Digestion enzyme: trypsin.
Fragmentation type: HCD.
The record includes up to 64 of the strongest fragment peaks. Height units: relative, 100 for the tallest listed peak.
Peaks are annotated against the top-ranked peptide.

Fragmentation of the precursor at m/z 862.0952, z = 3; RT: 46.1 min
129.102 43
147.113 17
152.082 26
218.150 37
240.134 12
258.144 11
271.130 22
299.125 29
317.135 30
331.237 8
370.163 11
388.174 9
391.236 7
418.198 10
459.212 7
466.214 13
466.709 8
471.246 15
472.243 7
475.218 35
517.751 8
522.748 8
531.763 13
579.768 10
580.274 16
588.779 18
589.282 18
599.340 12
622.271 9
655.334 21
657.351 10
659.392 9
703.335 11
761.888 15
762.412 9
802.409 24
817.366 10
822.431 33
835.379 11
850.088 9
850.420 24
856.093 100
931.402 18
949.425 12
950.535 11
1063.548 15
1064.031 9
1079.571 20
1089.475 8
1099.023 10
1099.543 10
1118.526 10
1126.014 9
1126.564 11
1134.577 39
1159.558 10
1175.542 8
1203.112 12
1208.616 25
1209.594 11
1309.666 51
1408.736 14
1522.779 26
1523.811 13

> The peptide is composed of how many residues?
22 residues long.

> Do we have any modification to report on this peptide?
Yes - acetylation on the N-terminus.

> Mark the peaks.
| m/z | ion |
|---|---|
| 147.113 | y1 |
| 218.150 | y2 |
| 331.237 | y3 |
| 822.431 | y7 |
| 950.535 | y8 |
| 1079.571 | y9 |
| 1208.616 | y10 |
| 1309.666 | y11 |
| 655.334 | y11++ |
| 1408.736 | y12 |
| 1522.779 | y13 |
| 761.888 | y13++ |
| 1063.548 | y18++ |
| 1134.577 | y20++ |
| 1203.112 | y21++ |
| 802.409 | y21+++ |
| 317.135 | b2 |
| 388.174 | b3 |
| 459.212 | b4 |
| 622.271 | b5 |
| 835.379 | b7 |
| 418.198 | b7++ |
| 949.425 | b8 |
| 475.218 | b8++ |
| 531.763 | b9++ |
| 588.779 | b10++ |
| 129.102 | y1-H2O |
| 299.125 | b2-H2O |
| 370.163 | b3-H2O |
| 703.335 | b6-H2O |
| 817.366 | b7-H2O |
| 931.402 | b8-H2O |
| 466.214 | b8-H2O++ |
| 466.709 | b8-NH3++ |
| 522.748 | b9-H2O++ |
| 579.768 | b10-H2O++ |
| 580.274 | b10-NH3++ |
| 1118.526 | b19-H2O++ |
| 1175.542 | b20-NH3++ |
| 152.082 | a1 |
| 856.093 | p-H2O+++ |
| 240.134 | int(EK-H2O) |
| 258.144 | int(EK) |
| 589.282 | b10++ isotope |

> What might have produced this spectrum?
1) (+42.01)-HHAAYVNNLNVTEEKYQEALAK, probability 99%